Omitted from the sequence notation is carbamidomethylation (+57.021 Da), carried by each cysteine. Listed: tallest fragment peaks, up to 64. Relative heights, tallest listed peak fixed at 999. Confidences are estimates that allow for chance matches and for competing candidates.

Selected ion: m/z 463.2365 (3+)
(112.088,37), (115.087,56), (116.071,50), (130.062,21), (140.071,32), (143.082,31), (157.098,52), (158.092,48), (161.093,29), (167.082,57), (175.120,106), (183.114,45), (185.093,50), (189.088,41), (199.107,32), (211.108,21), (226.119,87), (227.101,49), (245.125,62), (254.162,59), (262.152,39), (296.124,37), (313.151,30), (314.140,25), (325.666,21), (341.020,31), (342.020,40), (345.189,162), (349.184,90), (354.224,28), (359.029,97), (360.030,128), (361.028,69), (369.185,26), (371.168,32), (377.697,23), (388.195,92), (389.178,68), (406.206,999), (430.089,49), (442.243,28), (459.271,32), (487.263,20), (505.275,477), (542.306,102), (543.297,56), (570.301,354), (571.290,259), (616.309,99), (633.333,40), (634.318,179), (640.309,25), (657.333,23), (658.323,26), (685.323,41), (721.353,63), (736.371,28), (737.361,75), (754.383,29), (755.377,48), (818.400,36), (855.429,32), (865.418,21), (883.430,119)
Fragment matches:
  175.120 y1 +R
  262.152 y2 +S
  349.184 y3 +S
  406.206 y4 +G
  505.275 y5 +V
  634.318 y6 +Q(+0.98)
  721.353 y7 +S
  818.400 y8 +P
  189.088 b2 +ST
  345.189 b3 +R
  442.243 b4 +P
  570.301 b5 +Q
  754.383 b7 +PS
  377.697 b7 2+
  883.430 b8 +Q(+0.98)
  158.092 y1-NH3
  245.125 y2-NH3
  388.195 y4-H2O
  389.178 y4-NH3
  487.263 y5-H2O
  616.309 y6-H2O
  325.666 b6-NH3 2+
  736.371 b7-H2O
  737.361 b7-NH3
  369.185 b7-NH3 2+
  865.418 b8-H2O
  161.093 a2
  542.306 a5
  855.429 a8
  157.098 int. VG
  167.082 int. PS-H2O
  185.093 int. PS
  226.119 int. PQ
  254.162 int. RP
  313.151 int. QPS
  112.088 R-NH3 immonium
Possible peptides:
* STRPQPSQ(+0.98)VGSSR 99%
Molecular formula: C55H94N20O22 | Calculated mass: 1386.6852 Da | Backbone bonds with an ion: 11 of 12 | Source protein: DNA-(apurinic or apyrimidinic site) endonuclease 2 (APEX2, Q9UBZ4) | Location: 376-388 | Neutral mass: 1386.688 Da | Residues whose order the peaks leave open: S1-T2

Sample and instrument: The material is from Homo sapiens. The protease used was trypsin. Fragmentation mode: HCD.